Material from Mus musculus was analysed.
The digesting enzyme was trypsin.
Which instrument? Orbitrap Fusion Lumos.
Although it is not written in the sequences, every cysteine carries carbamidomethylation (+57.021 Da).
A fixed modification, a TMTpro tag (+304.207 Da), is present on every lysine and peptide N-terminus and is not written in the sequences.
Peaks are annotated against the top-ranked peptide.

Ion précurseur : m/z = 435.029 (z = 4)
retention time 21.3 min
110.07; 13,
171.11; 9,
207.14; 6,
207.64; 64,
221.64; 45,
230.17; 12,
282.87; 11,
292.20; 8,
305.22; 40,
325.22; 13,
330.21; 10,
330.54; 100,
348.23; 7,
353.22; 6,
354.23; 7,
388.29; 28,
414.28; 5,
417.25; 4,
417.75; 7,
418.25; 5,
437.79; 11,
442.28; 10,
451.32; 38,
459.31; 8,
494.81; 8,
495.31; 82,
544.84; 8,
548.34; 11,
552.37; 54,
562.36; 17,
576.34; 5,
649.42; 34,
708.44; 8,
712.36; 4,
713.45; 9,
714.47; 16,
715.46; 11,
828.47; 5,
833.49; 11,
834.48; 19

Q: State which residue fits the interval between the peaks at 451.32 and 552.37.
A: The separation is 101.05, consistent with threonine (T) at residue mass 101.05.

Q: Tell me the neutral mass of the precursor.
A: In daltons, 1736.087, from (m/z − 1.00728) × 4.

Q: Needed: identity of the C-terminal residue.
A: Residue: lysine (K).

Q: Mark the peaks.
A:
451.32 y1 +K
552.37 y2 +T
649.42 y3 +P
325.22 y3^2+
442.28 b1 +H
221.64 b1^2+
437.79 b2^2+ +K
292.20 b2^3+
495.31 b3^2+ +D
330.54 b3^3+
544.84 b4^2+ +V
414.28 a1
548.34 int(KD)
110.07 immonium H
305.22 tag ion

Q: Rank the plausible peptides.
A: HKDVPTK [confident]

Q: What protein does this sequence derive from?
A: Phytanoyl-CoA hydroxylase-interacting protein-like (Phyhipl, Q8BGT8), residues 99 to 105.

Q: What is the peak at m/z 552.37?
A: m/z 552.37 is identified as y2, representing the last 2 residues (TK), charge 1+.